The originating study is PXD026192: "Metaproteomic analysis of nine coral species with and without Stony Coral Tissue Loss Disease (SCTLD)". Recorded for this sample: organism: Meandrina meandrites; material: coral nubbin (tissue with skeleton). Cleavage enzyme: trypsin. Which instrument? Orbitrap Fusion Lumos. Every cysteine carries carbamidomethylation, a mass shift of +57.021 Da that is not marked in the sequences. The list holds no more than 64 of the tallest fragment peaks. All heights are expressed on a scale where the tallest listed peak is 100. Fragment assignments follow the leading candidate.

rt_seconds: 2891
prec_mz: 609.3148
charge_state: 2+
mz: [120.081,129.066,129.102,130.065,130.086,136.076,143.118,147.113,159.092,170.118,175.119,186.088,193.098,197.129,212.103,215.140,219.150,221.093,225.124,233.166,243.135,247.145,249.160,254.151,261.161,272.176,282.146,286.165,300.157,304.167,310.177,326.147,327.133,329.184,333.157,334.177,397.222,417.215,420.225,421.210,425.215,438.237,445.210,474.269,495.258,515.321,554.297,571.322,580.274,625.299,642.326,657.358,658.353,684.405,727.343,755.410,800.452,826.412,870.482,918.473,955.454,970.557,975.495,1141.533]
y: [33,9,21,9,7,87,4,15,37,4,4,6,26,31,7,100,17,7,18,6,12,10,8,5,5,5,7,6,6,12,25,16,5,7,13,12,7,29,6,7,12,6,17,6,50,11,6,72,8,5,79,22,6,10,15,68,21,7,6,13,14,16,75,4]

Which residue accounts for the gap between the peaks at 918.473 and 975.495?
With a residue mass of 57.021, glycine (G) matches the gap of 57.022.

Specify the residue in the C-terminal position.
Lysine [K].

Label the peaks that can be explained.
147.11 -> y1; 310.18 -> y2; 438.24 -> y3; 495.26 -> y4; 642.33 -> y5; 755.41 -> y6; 918.47 -> y7; 975.50 -> y8; 243.14 -> b2; 300.16 -> b3; 129.10 -> y1-H2O; 130.09 -> y1-NH3; 420.23 -> y3-H2O; 421.21 -> y3-NH3; 625.30 -> y5-NH3; 225.12 -> b2-H2O; 282.15 -> b3-H2O; 445.21 -> b4-H2O; 215.14 -> a2; 186.09 -> internal GQ; 193.10 -> internal GY-CO; 221.09 -> internal GY; 233.17 -> internal LF-CO; 261.16 -> internal LF; 333.16 -> internal FGQ; 334.18 -> internal IGY; 120.08 -> F immonium; 136.08 -> Y immonium

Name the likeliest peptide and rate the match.
EIGYLFGQYK [99%]

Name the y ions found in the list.
y1, y2, y3, y4, y5, y6, y7 and y8.

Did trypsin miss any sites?
Missed cleavages: none.

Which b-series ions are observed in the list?
b2 and b3.

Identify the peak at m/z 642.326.
The m/z 642.326 peak is y5, meaning the last 5 residues (FGQYK), charge 1+.